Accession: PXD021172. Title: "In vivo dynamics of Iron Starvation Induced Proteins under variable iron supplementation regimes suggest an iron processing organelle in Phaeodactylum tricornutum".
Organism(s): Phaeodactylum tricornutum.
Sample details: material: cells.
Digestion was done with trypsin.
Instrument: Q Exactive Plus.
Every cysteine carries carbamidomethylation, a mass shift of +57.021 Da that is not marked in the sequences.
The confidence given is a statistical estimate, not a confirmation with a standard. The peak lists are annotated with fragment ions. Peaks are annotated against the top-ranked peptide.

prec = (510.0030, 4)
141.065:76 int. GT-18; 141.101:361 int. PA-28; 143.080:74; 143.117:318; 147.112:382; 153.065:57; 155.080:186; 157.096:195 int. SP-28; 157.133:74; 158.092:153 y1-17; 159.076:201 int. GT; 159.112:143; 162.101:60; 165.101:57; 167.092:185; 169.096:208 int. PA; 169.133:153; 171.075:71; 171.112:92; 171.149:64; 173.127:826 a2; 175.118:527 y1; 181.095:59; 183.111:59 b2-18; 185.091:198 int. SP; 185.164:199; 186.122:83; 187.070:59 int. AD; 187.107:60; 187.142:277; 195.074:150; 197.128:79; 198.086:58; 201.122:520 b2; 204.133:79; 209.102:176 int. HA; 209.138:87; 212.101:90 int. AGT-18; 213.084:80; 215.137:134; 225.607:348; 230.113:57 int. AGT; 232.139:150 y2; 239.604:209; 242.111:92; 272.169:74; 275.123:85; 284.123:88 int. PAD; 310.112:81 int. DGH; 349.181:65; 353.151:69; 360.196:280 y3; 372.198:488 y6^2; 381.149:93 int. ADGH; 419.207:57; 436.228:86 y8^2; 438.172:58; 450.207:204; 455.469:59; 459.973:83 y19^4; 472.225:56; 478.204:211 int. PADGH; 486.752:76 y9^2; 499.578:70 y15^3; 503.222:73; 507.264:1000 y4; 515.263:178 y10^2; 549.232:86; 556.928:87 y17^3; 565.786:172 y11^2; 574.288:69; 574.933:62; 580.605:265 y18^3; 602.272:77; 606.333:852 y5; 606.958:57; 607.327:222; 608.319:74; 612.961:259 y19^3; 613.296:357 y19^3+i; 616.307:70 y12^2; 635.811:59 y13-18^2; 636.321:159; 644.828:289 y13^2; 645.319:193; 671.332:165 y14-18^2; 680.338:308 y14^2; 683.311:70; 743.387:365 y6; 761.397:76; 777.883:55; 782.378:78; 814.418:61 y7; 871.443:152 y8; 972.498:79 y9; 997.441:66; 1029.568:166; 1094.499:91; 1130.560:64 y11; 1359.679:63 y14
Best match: ISPADGHAGTTGTGAHVFQGR - confident, 99%
Formula: C86H133N29O29; Monoisotopic mass: 2035.9824 Da; Bond coverage: 18 of 20; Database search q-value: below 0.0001; Neutral mass: 2035.983 Da; Residues the ladder does not order: I1-S2, D5-G6